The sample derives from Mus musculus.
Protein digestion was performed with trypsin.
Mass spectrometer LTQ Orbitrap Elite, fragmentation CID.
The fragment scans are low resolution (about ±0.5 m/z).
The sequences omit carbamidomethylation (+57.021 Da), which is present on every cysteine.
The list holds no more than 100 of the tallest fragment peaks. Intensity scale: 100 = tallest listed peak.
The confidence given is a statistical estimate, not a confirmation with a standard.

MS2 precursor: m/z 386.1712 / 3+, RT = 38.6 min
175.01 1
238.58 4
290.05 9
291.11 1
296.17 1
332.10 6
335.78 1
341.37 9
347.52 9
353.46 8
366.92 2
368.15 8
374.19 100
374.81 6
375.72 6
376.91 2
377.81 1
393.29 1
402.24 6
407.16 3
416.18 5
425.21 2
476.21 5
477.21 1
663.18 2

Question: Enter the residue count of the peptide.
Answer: 9 residues long.

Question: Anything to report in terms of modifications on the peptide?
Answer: Yes. The peptide carries the following: phosphorylation on S3.

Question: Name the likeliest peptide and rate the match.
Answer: ERS[+79.9663]LDSVDR (99%)

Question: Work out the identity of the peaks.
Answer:
  238.58 y4++
  290.05 y2
  332.10 b5-H2O++
  341.37 b5++
  375.72 b6-H2O++
  476.21 y4
  477.21 y4 13C

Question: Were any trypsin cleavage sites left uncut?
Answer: The peptide has 1, after R2.